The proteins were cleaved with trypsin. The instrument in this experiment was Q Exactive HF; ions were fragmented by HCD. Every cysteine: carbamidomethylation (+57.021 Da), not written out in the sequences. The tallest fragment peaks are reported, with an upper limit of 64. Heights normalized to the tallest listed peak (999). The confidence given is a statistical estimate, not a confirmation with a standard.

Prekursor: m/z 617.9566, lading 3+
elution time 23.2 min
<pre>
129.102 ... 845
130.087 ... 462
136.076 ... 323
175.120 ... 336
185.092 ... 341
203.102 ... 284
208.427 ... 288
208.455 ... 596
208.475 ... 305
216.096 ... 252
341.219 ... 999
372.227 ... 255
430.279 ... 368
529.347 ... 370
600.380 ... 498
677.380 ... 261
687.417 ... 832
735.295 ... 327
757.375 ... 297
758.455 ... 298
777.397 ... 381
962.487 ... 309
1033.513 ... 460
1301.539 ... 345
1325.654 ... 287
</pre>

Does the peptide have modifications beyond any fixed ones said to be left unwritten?
Yes. The peptide carries the following: oxidation on M3 and oxidation on M9.

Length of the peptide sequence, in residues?
Its length is 17 residues.

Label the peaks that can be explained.
175.120 = y1 +R, 430.279 = y4 +AAI, 529.347 = y5 +V, 600.380 = y6 +A, 687.417 = y7 +S, 758.455 = y8 +A, 216.096 = b2 +SQ, 735.295 = b6

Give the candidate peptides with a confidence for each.
1. SQM[+15.9949]KEDPDM[+15.9949]ASAVAAIR - almost certain, 99%

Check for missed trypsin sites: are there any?
Missed sites: 1, after K4.

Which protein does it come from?
Translation initiation factor eIF2B subunit alpha (EIF2B1, Q14232), residues 12 to 28.

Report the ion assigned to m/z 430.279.
Ion: y4. m/z: 430.279. Corresponds to the last 4 residues (AAIR), charge 1+.